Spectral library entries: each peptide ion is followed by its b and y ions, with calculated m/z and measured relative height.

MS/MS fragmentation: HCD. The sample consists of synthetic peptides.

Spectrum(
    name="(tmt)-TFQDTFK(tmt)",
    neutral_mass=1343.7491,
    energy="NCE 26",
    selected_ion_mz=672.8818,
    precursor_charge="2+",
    moz=np.array([331.218, 376.276, 478.286, 523.344, 606.345, 624.392, 721.372, 739.419, 822.419, 867.477, 969.488, 1014.546]),
    abundance=np.array([350, 230, 230, 130, 170, 990, 1000, 170, 90, 170, 90, 270]),
    annotation=["b1", "y1", "b2", "y2", "b3", "y3", "b4", "y4", "b5", "y5", "b6", "y6"]
)

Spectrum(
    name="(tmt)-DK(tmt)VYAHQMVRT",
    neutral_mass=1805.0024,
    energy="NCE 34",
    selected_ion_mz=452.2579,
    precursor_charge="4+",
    moz=np.array([120.066, 276.167, 345.197, 351.731, 375.235, 386.200, 391.566, 401.265, 434.252, 477.932, 482.797, 506.276, 510.955, 518.316, 586.845, 634.334, 771.393, 842.430, 1035.624]),
    abundance=np.array([10, 60, 30, 70, 100, 80, 60, 280, 130, 20, 670, 300, 20, 1000, 180, 280, 20, 10, 20]),
    annotation=["y1", "y2", "b1", "b2^2", "y3", "y6^2", "b6^3", "b3^2", "b7^3", "b8^3", "b4^2", "y4", "b9^3", "b5^2", "b6^2", "y5", "y6", "y7", "b5"]
)

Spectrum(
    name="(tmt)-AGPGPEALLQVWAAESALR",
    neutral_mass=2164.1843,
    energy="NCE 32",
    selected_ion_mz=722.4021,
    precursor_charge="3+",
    moz=np.array([175.119, 446.272, 512.303, 575.315, 646.352, 717.389, 738.398, 809.435, 903.468, 922.520, 1002.537, 1035.604, 1130.595, 1163.662, 1243.679, 1262.731]),
    abundance=np.array([170, 120, 120, 110, 290, 380, 180, 570, 1000, 530, 310, 200, 310, 120, 80, 110]),
    annotation=["y1", "y4", "b4", "y5", "y6", "y7", "b6", "b7", "y8", "b8", "y9", "b9", "y10", "b10", "y11", "b11"]
)

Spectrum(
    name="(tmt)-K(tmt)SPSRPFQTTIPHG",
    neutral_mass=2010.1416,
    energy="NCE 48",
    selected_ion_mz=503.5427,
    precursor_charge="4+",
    moz=np.array([213.098, 294.218, 310.151, 337.734, 338.887, 371.238, 420.261, 429.776, 462.947, 496.629, 507.827, 530.312, 556.353, 587.428, 629.887, 674.460, 693.917, 744.440, 858.545]),
    abundance=np.array([1000, 198, 333, 427, 73, 94, 406, 219, 573, 385, 125, 198, 62, 115, 167, 42, 271, 125, 42]),
    annotation=["y2", "b1^2", "y3", "b2^2", "b5^3", "b6^3", "b7^3", "b4^2", "b8^3", "b9^3", "b5^2", "b10^3", "b6^2", "b1", "b7^2", "b2", "b8^2", "b9^2", "b4"]
)

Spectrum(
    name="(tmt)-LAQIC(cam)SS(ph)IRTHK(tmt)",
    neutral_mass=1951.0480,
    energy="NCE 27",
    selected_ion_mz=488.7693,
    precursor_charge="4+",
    moz=np.array([343.254, 376.276, 385.745, 414.291, 433.214, 442.287, 470.909, 525.787, 542.350, 569.303, 649.318, 655.434, 705.860]),
    abundance=np.array([80, 220, 60, 360, 100, 150, 60, 50, 1000, 270, 430, 280, 160]),
    annotation=["b1", "y1", "y4^2", "b2", "y8^3", "y5^2", "y9^3", "y6^2", "b3", "y7^2", "y8^2", "b4", "y9^2"]
)

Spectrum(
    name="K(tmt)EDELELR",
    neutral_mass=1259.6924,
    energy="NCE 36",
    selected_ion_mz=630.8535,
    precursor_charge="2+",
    moz=np.array([175.119, 288.203, 366.192, 422.734, 487.308, 530.330, 602.335, 659.372, 731.377, 774.399, 844.461, 973.504]),
    abundance=np.array([590, 1000, 20, 40, 120, 350, 650, 620, 580, 140, 260, 900]),
    annotation=["y1", "y2", "b4^2", "b5^2", "b2", "y4", "b3", "y5", "b4", "y6", "b5", "b6"]
)